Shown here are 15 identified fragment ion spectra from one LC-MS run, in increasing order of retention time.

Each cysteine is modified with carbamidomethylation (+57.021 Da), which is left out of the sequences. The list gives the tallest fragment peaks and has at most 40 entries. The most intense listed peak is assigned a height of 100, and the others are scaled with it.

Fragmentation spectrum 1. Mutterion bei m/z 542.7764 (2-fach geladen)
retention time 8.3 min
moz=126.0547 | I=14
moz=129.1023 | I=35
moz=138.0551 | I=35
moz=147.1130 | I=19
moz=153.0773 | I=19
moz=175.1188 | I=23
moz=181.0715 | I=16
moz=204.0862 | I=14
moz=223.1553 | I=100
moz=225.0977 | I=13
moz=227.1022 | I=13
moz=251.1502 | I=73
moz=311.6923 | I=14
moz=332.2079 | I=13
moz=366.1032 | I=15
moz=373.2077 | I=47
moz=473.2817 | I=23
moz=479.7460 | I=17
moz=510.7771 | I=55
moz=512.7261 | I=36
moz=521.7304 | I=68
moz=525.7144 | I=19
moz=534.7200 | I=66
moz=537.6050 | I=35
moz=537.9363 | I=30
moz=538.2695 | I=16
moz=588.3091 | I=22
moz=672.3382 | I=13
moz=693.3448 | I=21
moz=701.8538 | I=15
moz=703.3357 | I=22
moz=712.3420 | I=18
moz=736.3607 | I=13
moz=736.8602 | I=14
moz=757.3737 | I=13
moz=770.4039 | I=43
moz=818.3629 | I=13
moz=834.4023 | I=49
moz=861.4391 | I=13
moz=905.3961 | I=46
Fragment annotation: 147.1130: y1; 373.2077: y3; 834.4023: y7; 251.1502: b2; 712.3420: b6; 129.1023: y1-18; 770.4039: y7-64; 332.2079: b3-18; 223.1553: a2; 510.7771: parent-64^2
Best candidate: HIVNTM(+15.99)PEK
Assignment confidence: 0.90
Modifications: oxidation on M6
Order not shown by the fragments: H1-I2, V3-M6, P7-E8

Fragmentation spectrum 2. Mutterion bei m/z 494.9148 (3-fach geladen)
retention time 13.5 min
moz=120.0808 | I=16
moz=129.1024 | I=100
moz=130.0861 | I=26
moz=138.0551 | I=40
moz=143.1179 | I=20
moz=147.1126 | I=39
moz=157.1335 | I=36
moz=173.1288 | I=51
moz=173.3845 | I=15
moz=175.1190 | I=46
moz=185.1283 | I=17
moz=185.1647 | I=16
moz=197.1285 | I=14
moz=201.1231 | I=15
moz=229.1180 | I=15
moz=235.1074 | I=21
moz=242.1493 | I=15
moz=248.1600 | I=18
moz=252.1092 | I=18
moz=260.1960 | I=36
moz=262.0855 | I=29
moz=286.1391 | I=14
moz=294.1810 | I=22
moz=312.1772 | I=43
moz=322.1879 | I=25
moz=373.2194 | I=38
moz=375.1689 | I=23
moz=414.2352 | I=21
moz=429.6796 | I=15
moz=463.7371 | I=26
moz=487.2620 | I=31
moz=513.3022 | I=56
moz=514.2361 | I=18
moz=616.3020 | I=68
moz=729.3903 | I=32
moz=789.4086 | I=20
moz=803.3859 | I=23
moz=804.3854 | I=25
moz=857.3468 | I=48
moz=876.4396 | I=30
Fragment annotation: 175.1190: y1; 312.1772: y2; 514.2361: y4; 857.3468: y8; 414.2352: b4; 513.3022: b5
Best candidate: KGDIVIDGGNSDHR
Assignment confidence: 0.90
Modifications: none
Order not shown by the fragments: K1-I4, D7-N10, S11-D12

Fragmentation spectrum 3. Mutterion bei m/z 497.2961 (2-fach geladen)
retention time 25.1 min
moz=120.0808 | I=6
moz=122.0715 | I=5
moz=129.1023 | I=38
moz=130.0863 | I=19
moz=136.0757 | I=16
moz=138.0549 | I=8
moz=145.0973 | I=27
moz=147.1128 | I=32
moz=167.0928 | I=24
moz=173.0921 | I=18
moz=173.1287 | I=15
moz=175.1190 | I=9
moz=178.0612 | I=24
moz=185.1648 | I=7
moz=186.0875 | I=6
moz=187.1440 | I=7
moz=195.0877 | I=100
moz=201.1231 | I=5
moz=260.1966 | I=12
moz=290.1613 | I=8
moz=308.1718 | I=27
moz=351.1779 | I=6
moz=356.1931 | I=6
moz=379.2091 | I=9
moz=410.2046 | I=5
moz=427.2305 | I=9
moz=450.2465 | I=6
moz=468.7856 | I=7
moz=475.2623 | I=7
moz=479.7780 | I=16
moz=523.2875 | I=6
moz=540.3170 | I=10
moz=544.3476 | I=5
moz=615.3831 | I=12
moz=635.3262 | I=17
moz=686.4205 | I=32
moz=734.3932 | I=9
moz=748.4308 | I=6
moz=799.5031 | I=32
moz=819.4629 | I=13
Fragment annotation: 147.1128: y1; 260.1966: y2; 544.3476: y5; 615.3831: y6; 686.4205: y7; 799.5031: y8; 468.7856: y9^2; 195.0877: b2; 308.1718: b3; 379.2091: b4; 450.2465: b5; 635.3262: b7; 734.3932: b8; 129.1023: y1-18; 130.0863: y1-17; 290.1613: b3-18; 167.0928: a2; 186.0875: int. AN; 356.1931: int. AANV
Best candidate: GHLAAANVLK
Assignment confidence: 0.99
Modifications: none
Order not shown by the fragments: A6-N7

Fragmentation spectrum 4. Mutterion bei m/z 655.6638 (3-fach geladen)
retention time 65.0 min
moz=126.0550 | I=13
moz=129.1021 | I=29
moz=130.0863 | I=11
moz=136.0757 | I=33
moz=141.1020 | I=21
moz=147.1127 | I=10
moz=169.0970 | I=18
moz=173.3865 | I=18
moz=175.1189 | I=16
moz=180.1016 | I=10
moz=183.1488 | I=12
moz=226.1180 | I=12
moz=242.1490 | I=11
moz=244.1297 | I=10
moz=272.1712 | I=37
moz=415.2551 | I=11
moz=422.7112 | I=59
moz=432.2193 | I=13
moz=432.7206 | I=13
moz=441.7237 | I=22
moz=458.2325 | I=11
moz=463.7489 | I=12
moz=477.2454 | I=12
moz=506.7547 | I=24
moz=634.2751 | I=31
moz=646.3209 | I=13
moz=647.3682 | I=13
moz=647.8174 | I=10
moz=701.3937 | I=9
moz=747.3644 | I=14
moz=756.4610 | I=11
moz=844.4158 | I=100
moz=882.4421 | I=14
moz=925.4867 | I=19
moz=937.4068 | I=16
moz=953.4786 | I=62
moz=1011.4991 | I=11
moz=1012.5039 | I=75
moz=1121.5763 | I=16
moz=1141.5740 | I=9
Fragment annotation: 175.1189: y1; 432.2193: y3; 634.2751: y5; 747.3644: y6; 844.4158: y7; 422.7112: y7^2; 458.2325: y8^2; 1012.5039: y9; 506.7547: y9^2; 882.4421: b10; 441.7237: b10^2; 953.4786: b11; 477.2454: b11^2; 1121.5763: b13; 432.7206: b10-18^2; 925.4867: a11; 141.1020: int. AP-28; 169.0970: int. AP; 226.1180: int. GAP
Best candidate: AGGGRDPLTGAPAPISDEQR
Assignment confidence: 0.90
Modifications: none
Order not shown by the fragments: A1-G10, S16-D17, E18-Q19

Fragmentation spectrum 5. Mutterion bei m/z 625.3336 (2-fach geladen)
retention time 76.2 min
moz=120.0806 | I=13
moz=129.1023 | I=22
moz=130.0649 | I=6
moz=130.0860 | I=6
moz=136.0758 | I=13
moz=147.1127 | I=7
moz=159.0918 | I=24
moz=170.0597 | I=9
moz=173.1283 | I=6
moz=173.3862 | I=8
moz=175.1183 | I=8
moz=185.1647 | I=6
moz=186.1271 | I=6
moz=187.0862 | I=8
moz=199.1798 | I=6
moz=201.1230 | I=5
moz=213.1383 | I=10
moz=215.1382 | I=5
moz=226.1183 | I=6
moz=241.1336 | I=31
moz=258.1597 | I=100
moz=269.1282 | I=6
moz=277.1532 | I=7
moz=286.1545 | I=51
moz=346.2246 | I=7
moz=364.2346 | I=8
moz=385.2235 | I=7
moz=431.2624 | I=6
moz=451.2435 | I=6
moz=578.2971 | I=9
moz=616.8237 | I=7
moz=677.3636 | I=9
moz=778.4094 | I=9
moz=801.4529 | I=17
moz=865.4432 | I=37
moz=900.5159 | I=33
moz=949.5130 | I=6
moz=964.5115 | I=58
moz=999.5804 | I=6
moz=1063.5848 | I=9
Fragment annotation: 147.1127: y1; 431.2624: y4; 578.2971: y5; 677.3636: y6; 778.4094: y7; 865.4432: y8; 964.5115: y9; 1063.5848: y10; 286.1545: b2; 385.2235: b3; 129.1023: y1-18; 130.0860: y1-17; 900.5159: y9-64; 999.5804: y10-64; 258.1597: a2; 616.8237: parent-17^2; 173.1283: int. TV-28; 201.1230: int. TV; 159.0918: imm W
Best candidate: WVVSTVM(+15.99)GQVK
Assignment confidence: 0.99
Modifications: oxidation on M7
Order not shown by the fragments: G8-V10

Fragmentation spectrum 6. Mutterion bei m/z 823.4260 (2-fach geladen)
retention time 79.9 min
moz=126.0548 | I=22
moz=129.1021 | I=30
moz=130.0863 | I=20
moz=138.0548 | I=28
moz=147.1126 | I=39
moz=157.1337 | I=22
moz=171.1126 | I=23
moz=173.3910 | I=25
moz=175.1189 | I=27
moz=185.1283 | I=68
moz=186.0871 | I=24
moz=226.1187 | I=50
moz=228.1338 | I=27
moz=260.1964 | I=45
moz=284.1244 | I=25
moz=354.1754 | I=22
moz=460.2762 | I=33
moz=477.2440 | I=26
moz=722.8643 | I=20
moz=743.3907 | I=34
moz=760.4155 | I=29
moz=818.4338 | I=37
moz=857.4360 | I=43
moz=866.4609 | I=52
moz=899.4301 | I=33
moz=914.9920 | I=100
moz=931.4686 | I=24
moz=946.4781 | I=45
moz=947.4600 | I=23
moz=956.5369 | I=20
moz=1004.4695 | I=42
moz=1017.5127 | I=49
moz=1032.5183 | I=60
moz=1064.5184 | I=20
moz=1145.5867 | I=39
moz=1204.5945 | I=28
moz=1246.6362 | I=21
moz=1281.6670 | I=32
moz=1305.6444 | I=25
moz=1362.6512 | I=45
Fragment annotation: 147.1126: y1; 260.1964: y2; 460.2762: y4; 743.3907: y7; 857.4360: y8; 1004.4695: y9; 1204.5945: y11; 1305.6444: y12; 1362.6512: y13; 185.1283: b2; 129.1021: y1-18; 130.0863: y1-17; 157.1337: a2; 228.1338: int. AVG; 284.1244: int. GPE
Best candidate: LAVGTTVM(+15.99)NGPEAEIK
Assignment confidence: 0.99
Modifications: oxidation on M8
Order not shown by the fragments: L1-A2, T6-V7, G10-E12, A13-E14

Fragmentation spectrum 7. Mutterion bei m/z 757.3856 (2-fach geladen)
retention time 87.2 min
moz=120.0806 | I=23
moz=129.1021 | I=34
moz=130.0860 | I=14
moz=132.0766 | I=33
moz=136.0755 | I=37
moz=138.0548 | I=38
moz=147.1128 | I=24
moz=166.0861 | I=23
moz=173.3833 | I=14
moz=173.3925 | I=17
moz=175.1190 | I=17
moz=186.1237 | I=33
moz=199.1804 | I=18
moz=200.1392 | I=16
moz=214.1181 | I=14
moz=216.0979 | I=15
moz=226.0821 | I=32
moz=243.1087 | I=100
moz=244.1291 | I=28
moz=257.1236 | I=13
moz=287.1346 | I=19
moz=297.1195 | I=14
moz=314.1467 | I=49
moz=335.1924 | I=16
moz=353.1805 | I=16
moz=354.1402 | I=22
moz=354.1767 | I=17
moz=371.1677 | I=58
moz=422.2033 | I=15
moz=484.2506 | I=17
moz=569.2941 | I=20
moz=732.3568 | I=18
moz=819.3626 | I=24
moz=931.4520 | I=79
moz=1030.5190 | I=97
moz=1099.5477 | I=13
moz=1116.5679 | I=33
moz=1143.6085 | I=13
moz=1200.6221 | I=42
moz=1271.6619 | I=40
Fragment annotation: 147.1128: y1; 335.1924: y3; 569.2941: y5; 732.3568: y6; 931.4520: y9; 1030.5190: y10; 1143.6085: y11; 1200.6221: y12; 1271.6619: y13; 243.1087: b2; 314.1467: b3; 371.1677: b4; 484.2506: b5; 129.1021: y1-18; 130.0860: y1-17; 226.0821: b2-17; 297.1195: b3-17; 354.1402: b4-17; 257.1236: int. QAG; 136.0755: imm Y
Best candidate: NQAGIVGAAYYASTK
Assignment confidence: 0.99
Modifications: none
Order not shown by the fragments: N1-Q2, G7-A9, Y11-A12, S13-T14

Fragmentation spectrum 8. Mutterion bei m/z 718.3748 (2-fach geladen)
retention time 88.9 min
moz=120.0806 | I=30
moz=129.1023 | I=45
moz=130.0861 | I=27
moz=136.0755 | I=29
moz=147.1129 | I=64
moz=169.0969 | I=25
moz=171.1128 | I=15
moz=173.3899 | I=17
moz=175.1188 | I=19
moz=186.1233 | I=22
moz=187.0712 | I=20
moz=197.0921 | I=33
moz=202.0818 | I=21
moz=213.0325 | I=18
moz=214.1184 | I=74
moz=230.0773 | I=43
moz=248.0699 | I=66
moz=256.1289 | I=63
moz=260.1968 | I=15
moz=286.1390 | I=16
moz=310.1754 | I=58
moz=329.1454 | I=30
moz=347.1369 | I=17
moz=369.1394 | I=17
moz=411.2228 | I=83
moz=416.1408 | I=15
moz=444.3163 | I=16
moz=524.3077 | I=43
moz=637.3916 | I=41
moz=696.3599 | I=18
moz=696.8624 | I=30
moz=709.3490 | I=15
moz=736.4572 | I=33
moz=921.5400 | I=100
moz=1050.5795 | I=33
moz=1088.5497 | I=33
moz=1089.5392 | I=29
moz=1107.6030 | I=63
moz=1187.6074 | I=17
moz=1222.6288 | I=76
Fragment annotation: 147.1129: y1; 310.1754: y2; 411.2228: y3; 524.3077: y4; 637.3916: y5; 736.4572: y6; 921.5400: y8; 1050.5795: y9; 1107.6030: y10; 1222.6288: y11; 214.1184: b2; 329.1454: b3; 129.1023: y1-18; 130.0861: y1-17; 197.0921: b2-17; 369.1394: b4-17; 186.1233: a2; 187.0712: int. GE; 202.0818: int. ND-28; 230.0773: int. ND; 416.1408: int. NDGE; 136.0755: imm Y
Best candidate: VNDGEGQVLLTYK
Assignment confidence: 0.99
Modifications: none
Order not shown by the fragments: V1-N2, G6-Q7

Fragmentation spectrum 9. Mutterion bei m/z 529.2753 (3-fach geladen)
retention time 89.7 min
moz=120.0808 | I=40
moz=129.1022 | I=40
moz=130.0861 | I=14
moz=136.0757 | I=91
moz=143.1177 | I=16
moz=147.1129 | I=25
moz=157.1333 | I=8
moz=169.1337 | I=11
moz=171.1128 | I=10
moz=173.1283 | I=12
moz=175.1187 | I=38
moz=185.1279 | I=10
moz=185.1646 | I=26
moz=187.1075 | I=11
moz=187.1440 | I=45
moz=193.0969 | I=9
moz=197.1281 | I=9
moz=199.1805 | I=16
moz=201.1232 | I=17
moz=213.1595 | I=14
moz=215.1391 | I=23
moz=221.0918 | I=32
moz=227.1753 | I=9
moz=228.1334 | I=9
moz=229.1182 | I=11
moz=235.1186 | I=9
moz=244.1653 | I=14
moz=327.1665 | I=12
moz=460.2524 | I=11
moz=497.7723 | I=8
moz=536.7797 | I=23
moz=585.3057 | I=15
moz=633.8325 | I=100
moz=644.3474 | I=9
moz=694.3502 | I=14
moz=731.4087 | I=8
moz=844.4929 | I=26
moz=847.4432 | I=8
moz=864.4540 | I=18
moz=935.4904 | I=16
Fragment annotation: 175.1187: y1; 460.2524: y4; 694.3502: y6; 864.4540: y8; 935.4904: y9; 536.7797: y10^2; 585.3057: y11^2; 633.8325: y12^2; 221.0918: b2; 193.0969: a2; 143.1177: int. GL-28; 157.1333: int. LA-28; 169.1337: int. VP-28; 171.1128: int. GL; 185.1279: int. LA; 197.1281: int. VP; 201.1232: int. LD-28; 229.1182: int. LD; 235.1186: int. PH; 136.0757: imm Y
Best candidate: YGVPPHAGLAYGLDR
Assignment confidence: 0.99
Modifications: none
Order not shown by the fragments: Y1-G2, G8-L9, A10-Y11, G12-D14

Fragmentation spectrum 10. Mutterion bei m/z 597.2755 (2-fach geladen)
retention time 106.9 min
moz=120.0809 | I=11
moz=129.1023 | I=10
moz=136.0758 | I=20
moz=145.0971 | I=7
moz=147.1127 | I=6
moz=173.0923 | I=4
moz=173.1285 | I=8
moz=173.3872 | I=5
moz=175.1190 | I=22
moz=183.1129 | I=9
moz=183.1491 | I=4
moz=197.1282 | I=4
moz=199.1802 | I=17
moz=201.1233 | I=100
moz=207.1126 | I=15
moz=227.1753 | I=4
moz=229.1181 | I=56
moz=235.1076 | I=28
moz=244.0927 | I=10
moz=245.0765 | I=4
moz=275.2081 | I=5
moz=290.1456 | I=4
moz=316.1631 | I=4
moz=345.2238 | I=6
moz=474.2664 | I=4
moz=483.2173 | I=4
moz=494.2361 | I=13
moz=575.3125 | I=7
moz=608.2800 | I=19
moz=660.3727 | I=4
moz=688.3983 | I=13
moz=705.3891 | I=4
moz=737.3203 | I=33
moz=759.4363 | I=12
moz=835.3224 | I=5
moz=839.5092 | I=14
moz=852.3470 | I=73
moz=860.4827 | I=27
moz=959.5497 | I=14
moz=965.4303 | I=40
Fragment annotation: 175.1190: y1; 290.1456: y2; 494.2361: y4; 608.2800: y5; 737.3203: y6; 852.3470: y7; 965.4303: y8; 483.2173: y8^2; 229.1181: b2; 835.3224: y7-17; 201.1233: a2; 199.1802: int. LL-28; 227.1753: int. LL; 244.0927: int. EN; 245.0765: int. DE; 120.0809: imm F
Best candidate: DLLDENGFDR
Assignment confidence: 0.99
Modifications: none
Order not shown by the fragments: D1-L2, G7-F8

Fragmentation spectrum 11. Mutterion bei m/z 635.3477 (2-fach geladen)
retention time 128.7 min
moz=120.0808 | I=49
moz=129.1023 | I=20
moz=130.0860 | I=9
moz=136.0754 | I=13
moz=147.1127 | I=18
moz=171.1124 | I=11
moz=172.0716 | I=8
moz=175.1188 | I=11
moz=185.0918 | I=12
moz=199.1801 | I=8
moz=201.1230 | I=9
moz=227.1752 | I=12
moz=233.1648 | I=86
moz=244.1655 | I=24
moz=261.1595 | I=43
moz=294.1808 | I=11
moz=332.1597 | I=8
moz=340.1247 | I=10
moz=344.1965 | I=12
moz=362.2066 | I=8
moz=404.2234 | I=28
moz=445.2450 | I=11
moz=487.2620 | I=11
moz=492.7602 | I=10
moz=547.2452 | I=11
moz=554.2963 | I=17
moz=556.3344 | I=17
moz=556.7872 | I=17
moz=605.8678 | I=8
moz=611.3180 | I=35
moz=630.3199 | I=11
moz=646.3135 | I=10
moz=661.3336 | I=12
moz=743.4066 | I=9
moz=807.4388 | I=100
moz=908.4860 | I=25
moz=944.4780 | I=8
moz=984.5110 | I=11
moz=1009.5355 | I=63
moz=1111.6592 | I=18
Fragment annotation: 147.1127: y1; 294.1808: y2; 554.2963: y4; 611.3180: y5; 807.4388: y7; 404.2234: y7^2; 908.4860: y8; 1009.5355: y9; 261.1595: b2; 362.2066: b3; 129.1023: y1-18; 130.0860: y1-17; 344.1965: b3-18; 445.2450: b4-18; 233.1648: a2; 661.3336: int. PVGPYF; 120.0808: imm F; 136.0754: imm Y
Best candidate: IFTTPVGPYFK
Assignment confidence: 0.99
Modifications: none
Order not shown by the fragments: I1-F2, P5-V6, P8-Y9

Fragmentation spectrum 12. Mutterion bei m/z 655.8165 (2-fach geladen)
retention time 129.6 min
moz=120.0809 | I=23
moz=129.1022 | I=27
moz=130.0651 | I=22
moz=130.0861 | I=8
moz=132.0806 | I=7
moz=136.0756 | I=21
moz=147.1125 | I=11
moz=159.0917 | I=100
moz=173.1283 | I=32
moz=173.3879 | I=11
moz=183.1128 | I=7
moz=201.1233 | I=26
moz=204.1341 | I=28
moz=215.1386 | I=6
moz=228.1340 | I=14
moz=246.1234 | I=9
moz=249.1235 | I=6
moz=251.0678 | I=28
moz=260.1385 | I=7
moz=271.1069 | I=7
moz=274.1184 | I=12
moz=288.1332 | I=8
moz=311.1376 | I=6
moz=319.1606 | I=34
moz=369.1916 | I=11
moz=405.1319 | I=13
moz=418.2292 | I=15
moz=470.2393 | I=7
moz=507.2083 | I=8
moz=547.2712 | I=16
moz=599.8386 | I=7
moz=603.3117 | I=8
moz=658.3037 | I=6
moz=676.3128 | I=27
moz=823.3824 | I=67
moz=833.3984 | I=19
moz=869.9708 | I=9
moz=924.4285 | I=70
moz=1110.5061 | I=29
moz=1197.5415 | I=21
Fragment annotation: 147.1125: y1; 204.1341: y2; 319.1606: y3; 418.2292: y4; 547.2712: y5; 676.3128: y6; 823.3824: y7; 924.4285: y8; 1110.5061: y9; 1197.5415: y10; 201.1233: b2; 129.1022: y1-18; 130.0861: y1-17; 658.3037: y6-18; 183.1128: b2-18; 369.1916: b3-18; 470.2393: b4-18; 173.1283: a2; 246.1234: int. SW-28; 249.1235: int. TF; 260.1385: int. WT-28; 274.1184: int. SW; 288.1332: int. WT; 507.2083: int. TFEE; 120.0809: imm F; 159.0917: imm W
Best candidate: LSWTFEEVDGK
Assignment confidence: 0.99
Modifications: none
Order not shown by the fragments: none

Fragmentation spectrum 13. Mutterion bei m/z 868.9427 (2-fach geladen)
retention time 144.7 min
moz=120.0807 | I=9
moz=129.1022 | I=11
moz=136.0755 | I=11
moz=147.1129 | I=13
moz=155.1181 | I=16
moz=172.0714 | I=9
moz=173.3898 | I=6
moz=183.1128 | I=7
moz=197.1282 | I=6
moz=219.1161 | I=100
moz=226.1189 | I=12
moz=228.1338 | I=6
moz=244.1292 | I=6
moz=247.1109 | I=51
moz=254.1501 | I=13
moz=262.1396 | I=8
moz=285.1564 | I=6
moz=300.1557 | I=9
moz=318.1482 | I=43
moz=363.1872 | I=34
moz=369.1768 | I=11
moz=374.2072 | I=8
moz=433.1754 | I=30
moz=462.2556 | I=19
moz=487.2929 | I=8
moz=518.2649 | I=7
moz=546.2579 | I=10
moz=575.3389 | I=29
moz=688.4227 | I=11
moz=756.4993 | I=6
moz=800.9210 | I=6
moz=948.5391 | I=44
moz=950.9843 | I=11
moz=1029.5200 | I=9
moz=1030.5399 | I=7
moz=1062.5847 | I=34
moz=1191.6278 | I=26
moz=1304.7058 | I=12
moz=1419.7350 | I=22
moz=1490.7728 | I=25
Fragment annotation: 147.1129: y1; 262.1396: y2; 363.1872: y3; 462.2556: y4; 575.3389: y5; 688.4227: y6; 948.5391: y8; 1062.5847: y9; 1191.6278: y10; 1304.7058: y11; 1419.7350: y12; 1490.7728: y13; 247.1109: b2; 318.1482: b3; 433.1754: b4; 546.2579: b5; 129.1022: y1-18; 244.1292: y2-18; 183.1128: b2-64; 254.1501: b3-64; 369.1768: b4-64; 219.1161: a2; 518.2649: a5; 300.1557: int. ADL; 374.2072: int. PYI; 487.2929: int. PYIL; 136.0755: imm Y
Best candidate: M(+15.99)VADLENPYILVTDK
Assignment confidence: 0.99
Modifications: oxidation on M1
Order not shown by the fragments: M1-V2, P8-Y9

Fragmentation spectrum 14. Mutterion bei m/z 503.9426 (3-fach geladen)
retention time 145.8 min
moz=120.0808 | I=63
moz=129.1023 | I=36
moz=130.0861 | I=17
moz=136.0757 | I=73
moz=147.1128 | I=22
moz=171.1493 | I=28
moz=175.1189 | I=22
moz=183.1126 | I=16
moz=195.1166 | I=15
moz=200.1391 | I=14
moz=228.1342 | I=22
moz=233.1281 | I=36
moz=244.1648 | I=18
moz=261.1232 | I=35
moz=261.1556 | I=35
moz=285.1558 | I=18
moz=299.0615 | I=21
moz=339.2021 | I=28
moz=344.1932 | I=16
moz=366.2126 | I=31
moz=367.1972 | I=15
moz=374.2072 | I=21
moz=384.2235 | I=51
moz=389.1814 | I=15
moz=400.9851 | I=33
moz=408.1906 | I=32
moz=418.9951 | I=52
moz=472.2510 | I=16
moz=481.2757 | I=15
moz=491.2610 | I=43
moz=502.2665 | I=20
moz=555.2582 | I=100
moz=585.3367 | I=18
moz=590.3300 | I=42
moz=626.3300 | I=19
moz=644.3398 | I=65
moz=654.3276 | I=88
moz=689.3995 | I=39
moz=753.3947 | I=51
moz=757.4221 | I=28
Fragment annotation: 147.1128: y1; 261.1556: y2; 408.1906: y3; 555.2582: y4; 654.3276: y5; 753.3947: y6; 228.1342: b2; 285.1558: b3; 384.2235: b4; 481.2757: b5; 644.3398: b6; 757.4221: b7; 129.1023: y1-18; 130.0861: y1-17; 344.1932: y3-64; 491.2610: y4-64; 590.3300: y5-64; 689.3995: y6-64; 366.2126: b4-18; 367.1972: b4-17; 626.3300: b6-18; 200.1391: a2; 233.1281: int. PY-28; 261.1232: int. PY; 374.2072: int. PYI; 120.0808: imm F; 136.0757: imm Y
Best candidate: QVGVPYIVVFM(+15.99)NK
Assignment confidence: 0.99
Modifications: oxidation on M11
Order not shown by the fragments: Q1-V2

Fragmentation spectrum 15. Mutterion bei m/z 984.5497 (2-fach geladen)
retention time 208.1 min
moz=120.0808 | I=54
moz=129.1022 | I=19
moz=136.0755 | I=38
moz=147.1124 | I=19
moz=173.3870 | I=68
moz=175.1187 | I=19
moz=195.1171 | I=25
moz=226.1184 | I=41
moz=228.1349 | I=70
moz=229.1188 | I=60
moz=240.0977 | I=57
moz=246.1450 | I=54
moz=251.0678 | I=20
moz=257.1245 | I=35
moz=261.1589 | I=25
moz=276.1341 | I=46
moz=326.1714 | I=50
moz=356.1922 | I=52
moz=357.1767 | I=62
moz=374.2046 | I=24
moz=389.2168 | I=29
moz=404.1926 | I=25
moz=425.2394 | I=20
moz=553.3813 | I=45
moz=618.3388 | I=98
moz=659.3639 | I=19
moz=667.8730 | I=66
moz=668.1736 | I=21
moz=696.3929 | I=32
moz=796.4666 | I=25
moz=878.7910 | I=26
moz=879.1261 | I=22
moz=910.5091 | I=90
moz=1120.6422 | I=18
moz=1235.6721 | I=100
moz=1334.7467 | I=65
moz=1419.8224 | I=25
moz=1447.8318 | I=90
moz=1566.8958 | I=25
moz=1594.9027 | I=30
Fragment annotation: 246.1450: y2; 374.2046: y3; 553.3813: b5; 796.4666: b7; 910.5091: b8; 1120.6422: b10; 1235.6721: b11; 618.3388: b11^2; 1334.7467: b12; 667.8730: b12^2; 1447.8318: b13; 1594.9027: b14; 228.1349: y2-18; 229.1188: y2-17; 356.1922: y3-18; 357.1767: y3-17; 659.3639: b12-17^2; 1419.8224: a13; 1566.8958: a14; 257.1245: int. QQ; 261.1589: int. LF; 276.1341: int. FQ; 326.1714: int. PLD; 389.2168: int. LFQ; 404.1926: int. FQQ; 425.2394: int. PLDV; 120.0808: imm F
Best candidate: RLALVNENPLDVLFQQV
Assignment confidence: 0.99
Modifications: none
Order not shown by the fragments: R1-V5, N6-E7, P9-L10, Q16-V17

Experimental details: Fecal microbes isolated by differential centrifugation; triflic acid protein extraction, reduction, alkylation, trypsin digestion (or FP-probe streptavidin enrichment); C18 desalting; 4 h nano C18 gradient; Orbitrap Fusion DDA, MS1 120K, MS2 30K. Recorded for this sample: organism: human gut microbiota; material: fecal microbes (stool). Digestion enzyme: trypsin. Fragmentation by HCD; spectra measured on Orbitrap Fusion.